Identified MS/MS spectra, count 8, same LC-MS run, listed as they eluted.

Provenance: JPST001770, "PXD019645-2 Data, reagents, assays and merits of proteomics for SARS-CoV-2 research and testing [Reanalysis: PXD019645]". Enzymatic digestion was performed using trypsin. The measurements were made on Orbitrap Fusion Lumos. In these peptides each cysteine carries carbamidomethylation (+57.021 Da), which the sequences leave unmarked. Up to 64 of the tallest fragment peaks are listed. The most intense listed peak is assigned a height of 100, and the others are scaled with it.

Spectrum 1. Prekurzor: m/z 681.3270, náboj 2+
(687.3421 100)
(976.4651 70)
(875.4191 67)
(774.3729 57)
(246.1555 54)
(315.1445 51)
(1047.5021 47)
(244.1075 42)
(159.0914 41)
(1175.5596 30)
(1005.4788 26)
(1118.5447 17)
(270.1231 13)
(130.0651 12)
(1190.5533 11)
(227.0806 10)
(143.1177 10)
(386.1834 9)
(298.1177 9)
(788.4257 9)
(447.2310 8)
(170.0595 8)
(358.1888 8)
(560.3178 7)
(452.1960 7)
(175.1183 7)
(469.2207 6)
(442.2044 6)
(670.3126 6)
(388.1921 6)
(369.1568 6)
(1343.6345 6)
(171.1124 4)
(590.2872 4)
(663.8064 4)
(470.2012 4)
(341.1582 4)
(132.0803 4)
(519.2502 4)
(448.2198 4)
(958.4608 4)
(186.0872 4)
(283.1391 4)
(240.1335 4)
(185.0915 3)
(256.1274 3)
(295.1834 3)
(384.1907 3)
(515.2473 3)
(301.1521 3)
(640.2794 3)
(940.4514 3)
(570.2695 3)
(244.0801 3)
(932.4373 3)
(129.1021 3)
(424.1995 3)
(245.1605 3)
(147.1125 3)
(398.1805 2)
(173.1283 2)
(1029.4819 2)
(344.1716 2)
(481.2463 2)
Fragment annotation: 159.0914 [W immonium], 175.1183 [y(1)], 185.0915 [int SP], 240.1335 [int PAA], 244.1075 [b(2)], 246.1555 [y(2)], 256.1274 [int SPA], 301.1521 [int GAAT], 315.1445 [b(3)], 344.1716 [y(7)(2+)], 358.1888 [a(4)], 386.1834 [b(4)], 469.2207 [b(5)-18], 515.2473 [y(11)-18(2+)], 519.2502 [y(5)], 570.2695 [b(6)-18], 590.2872 [y(6)], 670.3126 [y(7)-17], 687.3421 [y(7)], 774.3729 [y(8)], 875.4191 [y(9)], 958.4608 [y(10)-18], 976.4651 [y(10)], 1047.5021 [y(11)], 1118.5447 [y(12)], 1175.5596 [y(13)]
Likeliest peptide: WGAATTSPAASDAR
Chance of being right: 0.99
Formula: C57H88N18O21 | Error: +1.7 ppm

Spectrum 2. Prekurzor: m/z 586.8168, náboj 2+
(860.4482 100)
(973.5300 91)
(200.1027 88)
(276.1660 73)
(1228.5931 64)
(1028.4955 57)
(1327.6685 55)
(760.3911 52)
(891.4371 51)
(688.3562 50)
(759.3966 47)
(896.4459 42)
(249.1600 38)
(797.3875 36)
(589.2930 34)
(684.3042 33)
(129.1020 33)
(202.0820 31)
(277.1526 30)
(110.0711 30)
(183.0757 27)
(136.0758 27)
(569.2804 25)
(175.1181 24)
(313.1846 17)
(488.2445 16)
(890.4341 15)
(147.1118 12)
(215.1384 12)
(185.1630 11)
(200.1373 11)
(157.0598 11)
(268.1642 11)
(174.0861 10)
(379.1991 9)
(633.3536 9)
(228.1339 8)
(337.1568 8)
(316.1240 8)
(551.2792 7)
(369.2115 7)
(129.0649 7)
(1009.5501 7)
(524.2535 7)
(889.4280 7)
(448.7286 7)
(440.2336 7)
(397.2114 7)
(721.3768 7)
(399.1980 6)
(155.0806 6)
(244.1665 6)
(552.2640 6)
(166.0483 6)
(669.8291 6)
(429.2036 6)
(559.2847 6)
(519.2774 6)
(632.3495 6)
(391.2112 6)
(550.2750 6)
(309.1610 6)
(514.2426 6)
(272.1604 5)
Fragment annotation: 175.1181 [y(1)], 183.0757 [b(2)-17], 200.1027 [b(2)], 272.1604 [int TAV], 276.1660 [y(2)], 313.1846 [b(3)], 369.2115 [int AVTP], 397.2114 [b(4)-17], 488.2445 [y(4)], 589.2930 [y(5)], 688.3562 [y(6)], 759.3966 [y(7)], 860.4482 [y(8)], 973.5300 [y(9)]
Likeliest peptide: AQLTAVTPDTR
Chance of being right: 0.99
Formula: C49H85N15O18 | Error: -0.6 ppm

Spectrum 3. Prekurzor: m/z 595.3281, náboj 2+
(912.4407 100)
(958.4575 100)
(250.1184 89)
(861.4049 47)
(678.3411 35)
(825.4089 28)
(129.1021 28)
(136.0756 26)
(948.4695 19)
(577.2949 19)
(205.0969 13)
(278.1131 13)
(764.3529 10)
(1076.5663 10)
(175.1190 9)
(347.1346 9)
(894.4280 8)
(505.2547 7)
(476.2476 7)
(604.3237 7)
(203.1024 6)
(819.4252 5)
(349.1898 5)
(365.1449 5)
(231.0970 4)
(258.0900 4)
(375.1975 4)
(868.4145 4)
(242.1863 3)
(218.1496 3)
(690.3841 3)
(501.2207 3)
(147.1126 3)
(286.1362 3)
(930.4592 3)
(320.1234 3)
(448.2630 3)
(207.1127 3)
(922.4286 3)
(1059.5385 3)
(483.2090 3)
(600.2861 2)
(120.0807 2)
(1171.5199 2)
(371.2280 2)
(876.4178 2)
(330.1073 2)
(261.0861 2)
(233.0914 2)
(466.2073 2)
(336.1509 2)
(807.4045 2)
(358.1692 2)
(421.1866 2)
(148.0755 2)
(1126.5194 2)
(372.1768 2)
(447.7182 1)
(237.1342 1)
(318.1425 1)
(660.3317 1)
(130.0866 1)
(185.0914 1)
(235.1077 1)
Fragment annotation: 129.1021 [y(1)-18], 130.0866 [y(1)-17], 147.1126 [y(1)], 218.1496 [y(2)], 242.1863 [b(2)], 349.1898 [y(3)], 371.2280 [b(3)], 448.2630 [y(4)], 577.2949 [y(5)], 690.3841 [y(6)], 819.4252 [y(7)], 930.4592 [y(8)-18], 948.4695 [y(8)], 1059.5385 [y(9)-17], 1076.5663 [y(9)]
Likeliest peptide: LKEEIEVMAK
Chance of being right: 0.90
Formula: C52H92N12O17S | Error: -0.6 ppm

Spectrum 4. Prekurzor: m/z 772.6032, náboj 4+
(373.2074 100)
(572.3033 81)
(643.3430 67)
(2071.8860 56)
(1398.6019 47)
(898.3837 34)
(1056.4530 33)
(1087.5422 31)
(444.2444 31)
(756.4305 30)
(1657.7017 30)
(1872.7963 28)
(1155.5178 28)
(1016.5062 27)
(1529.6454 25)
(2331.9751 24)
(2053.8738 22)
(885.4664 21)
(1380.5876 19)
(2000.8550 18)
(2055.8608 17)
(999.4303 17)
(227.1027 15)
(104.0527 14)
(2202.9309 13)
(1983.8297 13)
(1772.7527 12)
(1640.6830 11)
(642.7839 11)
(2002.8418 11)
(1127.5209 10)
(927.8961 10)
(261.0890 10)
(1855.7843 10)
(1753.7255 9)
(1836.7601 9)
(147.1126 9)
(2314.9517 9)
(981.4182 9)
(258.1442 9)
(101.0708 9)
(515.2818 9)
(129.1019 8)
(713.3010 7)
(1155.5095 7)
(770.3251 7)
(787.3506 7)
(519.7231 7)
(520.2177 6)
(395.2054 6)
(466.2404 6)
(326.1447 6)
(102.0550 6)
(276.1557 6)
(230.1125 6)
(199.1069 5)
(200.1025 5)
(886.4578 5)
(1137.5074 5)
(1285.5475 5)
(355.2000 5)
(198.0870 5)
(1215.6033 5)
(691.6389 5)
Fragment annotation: 101.0708 [Q immonium], 102.0550 [E immonium], 104.0527 [M immonium], 129.1019 [y(1)-18], 147.1126 [y(1)], 199.1069 [int PE-28], 200.1025 [int QA], 227.1027 [int PE], 230.1125 [int QT], 258.1442 [b(2)], 261.0890 [int ME], 276.1557 [y(2)], 355.2000 [y(3)-18], 373.2074 [y(3)], 395.2054 [b(3)], 444.2444 [y(4)], 466.2404 [b(4)], 515.2818 [y(5)], 519.7231 [b(10)-18(2+)], 520.2177 [b(10)-17(2+)], 572.3033 [y(6)], 642.7839 [b(12)(2+)], 643.3430 [y(7)], 713.3010 [b(6)], 756.4305 [y(8)], 770.3251 [b(7)], 885.4664 [y(9)], 898.3837 [b(8)], 927.8961 [b(17)-18(2+)], 981.4182 [b(9)-18], 999.4303 [b(9)], 1016.5062 [y(10)], 1056.4530 [b(10)], 1087.5422 [y(11)], 1127.5209 [a(11)], 1137.5074 [b(11)-18], 1155.5178 [b(11)], 1215.6033 [y(12)], 1380.5876 [b(13)-18], 1398.6019 [b(13)], 1529.6454 [b(14)], 1640.6830 [b(15)-17], 1657.7017 [b(15)], 1753.7255 [b(16)-18], 1872.7963 [b(17)], 1983.8297 [b(18)-17], 2000.8550 [b(18)], 2053.8738 [b(19)-18], 2071.8860 [b(19)], 2202.9309 [b(20)], 2314.9517 [b(21)-17], 2331.9751 [b(21)]
Likeliest peptide: KEHASCGQTGVENMQNTQAMELAGAAPEK
Chance of being right: 0.99
Formula: C124H203N39O47S3 | Error: -0.6 ppm

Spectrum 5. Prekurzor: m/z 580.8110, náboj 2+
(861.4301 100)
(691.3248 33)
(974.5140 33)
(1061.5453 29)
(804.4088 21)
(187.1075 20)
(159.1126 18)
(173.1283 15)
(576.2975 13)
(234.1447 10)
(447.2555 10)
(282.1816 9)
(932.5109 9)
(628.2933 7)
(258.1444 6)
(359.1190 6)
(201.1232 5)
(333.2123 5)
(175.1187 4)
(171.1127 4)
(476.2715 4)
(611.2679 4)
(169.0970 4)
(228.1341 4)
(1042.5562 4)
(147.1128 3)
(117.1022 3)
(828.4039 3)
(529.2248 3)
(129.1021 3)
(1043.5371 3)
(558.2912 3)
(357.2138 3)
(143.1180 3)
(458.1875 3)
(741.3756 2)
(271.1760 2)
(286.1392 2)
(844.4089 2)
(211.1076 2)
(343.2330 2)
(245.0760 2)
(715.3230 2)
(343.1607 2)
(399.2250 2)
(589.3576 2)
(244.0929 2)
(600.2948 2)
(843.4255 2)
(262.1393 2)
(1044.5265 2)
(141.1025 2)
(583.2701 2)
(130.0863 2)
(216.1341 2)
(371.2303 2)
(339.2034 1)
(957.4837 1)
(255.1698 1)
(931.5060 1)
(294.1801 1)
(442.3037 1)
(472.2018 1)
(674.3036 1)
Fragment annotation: 129.1021 [y(1)-18], 130.0863 [y(1)-17], 143.1180 [int LG-28], 147.1128 [y(1)], 159.1126 [a(2)], 169.0970 [b(2)-18], 171.1127 [int LG], 173.1283 [int SL-28], 187.1075 [b(2)], 201.1232 [int SL], 216.1341 [y(2)-18], 234.1447 [y(2)], 244.0929 [int EN], 245.0760 [int DE], 258.1444 [int SLG], 282.1816 [b(3)-18], 286.1392 [int GLD], 333.2123 [y(3)], 339.2034 [b(4)-18], 343.1607 [int ENV], 357.2138 [b(4)], 359.1190 [int DEN], 371.2303 [int SLGL], 399.2250 [int LGLD], 447.2555 [y(4)], 458.1875 [int DENV], 472.2018 [int LDEN], 558.2912 [y(5)-18], 576.2975 [y(5)], 674.3036 [y(6)-17], 691.3248 [y(6)], 804.4088 [y(7)], 828.4039 [b(8)], 843.4255 [y(8)-18], 844.4089 [y(8)-17], 861.4301 [y(8)], 957.4837 [y(9)-17], 974.5140 [y(9)], 1043.5371 [y(10)-18], 1044.5265 [y(10)-17], 1061.5453 [y(10)]
Likeliest peptide: VSLGLDENVSK
Chance of being right: 0.99
Formula: C49H85N13O19 | Error: -0.9 ppm

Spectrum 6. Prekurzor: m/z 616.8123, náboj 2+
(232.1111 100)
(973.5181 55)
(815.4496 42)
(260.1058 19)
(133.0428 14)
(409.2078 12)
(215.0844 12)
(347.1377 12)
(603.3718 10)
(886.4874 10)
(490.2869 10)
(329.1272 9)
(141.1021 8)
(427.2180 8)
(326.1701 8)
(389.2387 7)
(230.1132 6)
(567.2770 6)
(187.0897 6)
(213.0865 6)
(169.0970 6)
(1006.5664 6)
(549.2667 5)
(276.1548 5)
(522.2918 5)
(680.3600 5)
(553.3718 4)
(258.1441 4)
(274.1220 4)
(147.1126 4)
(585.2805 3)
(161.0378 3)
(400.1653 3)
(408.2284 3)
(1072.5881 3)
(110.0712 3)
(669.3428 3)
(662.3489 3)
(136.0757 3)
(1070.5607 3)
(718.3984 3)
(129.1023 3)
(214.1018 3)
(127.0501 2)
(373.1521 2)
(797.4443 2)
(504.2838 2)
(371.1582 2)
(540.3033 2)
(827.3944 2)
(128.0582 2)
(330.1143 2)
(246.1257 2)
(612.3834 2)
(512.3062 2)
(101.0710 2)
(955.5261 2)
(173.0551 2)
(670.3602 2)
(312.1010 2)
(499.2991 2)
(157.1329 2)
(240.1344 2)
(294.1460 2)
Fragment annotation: 129.1023 [y(1)-18], 133.0428 [a(1)], 141.1021 [int AP-28], 147.1126 [y(1)], 169.0970 [int AP], 213.0865 [int PD], 232.1111 [a(2)], 258.1441 [y(2)-18], 260.1058 [b(2)], 276.1548 [y(2)], 326.1701 [int PDL], 329.1272 [b(3)-18], 347.1377 [b(3)], 371.1582 [int SAPD], 389.2387 [y(3)], 400.1653 [b(4)-18], 408.2284 [y(7)(2+)], 427.2180 [int PDLT], 490.2869 [y(4)], 540.3033 [int PDLTI], 603.3718 [y(5)], 669.3428 [int PDLTIE], 718.3984 [y(6)], 797.4443 [y(7)-18], 815.4496 [y(7)], 886.4874 [y(8)], 973.5181 [y(9)], 1072.5881 [y(10)]
Likeliest peptide: CVSAPDLTIEK
Chance of being right: 0.99
Formula: C52H89N13O19S | Error: -1.5 ppm

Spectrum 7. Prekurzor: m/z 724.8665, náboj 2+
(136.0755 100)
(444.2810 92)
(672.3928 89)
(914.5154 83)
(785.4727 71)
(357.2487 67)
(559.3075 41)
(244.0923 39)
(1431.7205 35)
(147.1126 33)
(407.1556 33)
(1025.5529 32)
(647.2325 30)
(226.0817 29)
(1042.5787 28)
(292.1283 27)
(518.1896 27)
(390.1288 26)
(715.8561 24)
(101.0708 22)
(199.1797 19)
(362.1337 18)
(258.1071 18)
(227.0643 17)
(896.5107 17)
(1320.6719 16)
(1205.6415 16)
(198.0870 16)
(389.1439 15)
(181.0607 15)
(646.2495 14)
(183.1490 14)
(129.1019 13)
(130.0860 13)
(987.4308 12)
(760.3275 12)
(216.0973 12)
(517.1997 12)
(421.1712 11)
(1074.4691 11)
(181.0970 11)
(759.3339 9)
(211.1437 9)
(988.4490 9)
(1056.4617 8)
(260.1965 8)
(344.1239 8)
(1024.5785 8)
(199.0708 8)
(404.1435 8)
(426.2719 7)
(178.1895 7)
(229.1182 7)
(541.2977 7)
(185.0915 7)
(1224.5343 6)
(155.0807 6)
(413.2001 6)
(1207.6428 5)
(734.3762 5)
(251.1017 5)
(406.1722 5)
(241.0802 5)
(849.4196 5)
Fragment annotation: 101.0708 [a(1)], 129.1019 [y(1)-18], 130.0860 [y(1)-17], 136.0755 [Y immonium], 147.1126 [y(1)], 183.1490 [int PI-28], 185.0915 [int SP], 211.1437 [int PI], 216.0973 [a(2)], 226.0817 [b(2)-18], 227.0643 [b(2)-17], 229.1182 [int LD], 244.0923 [b(2)], 258.1071 [int QE], 260.1965 [y(2)], 292.1283 [int YQ], 357.2487 [y(3)], 389.1439 [b(3)-18], 390.1288 [b(3)-17], 407.1556 [b(3)], 413.2001 [int LDSP], 421.1712 [int YQE], 426.2719 [y(4)-18], 444.2810 [y(4)], 517.1997 [b(4)-18], 518.1896 [b(4)-17], 541.2977 [y(5)-18], 559.3075 [y(5)], 646.2495 [b(5)-18], 647.2325 [b(5)-17], 672.3928 [y(6)], 715.8561 [precursor-18(2+)], 759.3339 [b(6)-18], 785.4727 [y(7)], 896.5107 [y(8)-18], 914.5154 [y(8)], 1025.5529 [y(9)-17], 1042.5787 [y(9)], 1074.4691 [b(9)-18], 1205.6415 [y(10)], 1320.6719 [y(11)]
Likeliest peptide: QDYQEILDSPIK
Chance of being right: 0.99
Formula: C64H101N15O23 | Error: -0.7 ppm

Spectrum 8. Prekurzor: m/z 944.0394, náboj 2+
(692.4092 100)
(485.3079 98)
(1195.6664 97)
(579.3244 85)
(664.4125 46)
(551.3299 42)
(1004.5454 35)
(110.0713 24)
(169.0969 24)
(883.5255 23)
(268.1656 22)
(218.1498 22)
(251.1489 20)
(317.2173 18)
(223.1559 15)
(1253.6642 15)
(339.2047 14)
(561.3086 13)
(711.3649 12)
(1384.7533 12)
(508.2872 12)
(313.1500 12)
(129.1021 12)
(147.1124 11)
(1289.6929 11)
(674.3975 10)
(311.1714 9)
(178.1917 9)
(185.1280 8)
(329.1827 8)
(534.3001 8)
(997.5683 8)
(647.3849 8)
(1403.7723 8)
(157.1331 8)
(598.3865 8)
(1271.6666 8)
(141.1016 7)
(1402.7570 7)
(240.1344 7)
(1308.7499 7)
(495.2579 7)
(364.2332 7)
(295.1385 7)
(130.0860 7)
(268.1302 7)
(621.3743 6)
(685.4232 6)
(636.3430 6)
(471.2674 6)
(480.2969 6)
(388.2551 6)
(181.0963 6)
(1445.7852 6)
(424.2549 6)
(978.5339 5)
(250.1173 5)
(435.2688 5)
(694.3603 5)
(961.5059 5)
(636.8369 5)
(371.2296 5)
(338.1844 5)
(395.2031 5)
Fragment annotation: 110.0713 [H immonium], 129.1021 [y(1)-18], 130.0860 [y(1)-17], 141.1016 [int PA-28], 147.1124 [y(1)], 157.1331 [a(2)], 169.0969 [int PA], 185.1280 [b(2)], 218.1498 [y(2)], 223.1559 [int LH-28], 251.1489 [int LH], 268.1656 [int PAV], 295.1385 [int PTN-18], 311.1714 [b(4)-18], 313.1500 [int PTN], 317.2173 [y(3)], 329.1827 [b(4)], 338.1844 [int SLH], 339.2047 [int PAVA], 364.2332 [int LHL], 371.2296 [y(4)-17], 388.2551 [y(4)], 395.2031 [int GSLH], 424.2549 [b(5)-18], 485.3079 [y(5)], 551.3299 [a(6)], 561.3086 [b(6)-18], 579.3244 [b(6)], 598.3865 [y(6)], 636.3430 [b(13)-18(2+)], 636.8369 [b(13)-17(2+)], 664.4125 [a(7)], 674.3975 [b(7)-18], 685.4232 [y(7)], 692.4092 [b(7)], 883.5255 [y(9)], 997.5683 [y(10)], 1004.5454 [b(10)], 1195.6664 [y(12)], 1271.6666 [b(13)-18], 1289.6929 [b(13)], 1308.7499 [y(13)], 1384.7533 [b(14)-18], 1402.7570 [b(14)], 1403.7723 [b(14)+i]
Likeliest peptide: ALGSLHLPTNPTSLPAVAK
Chance of being right: 0.99
Formula: C85H143N23O25 | Error: +0.9 ppm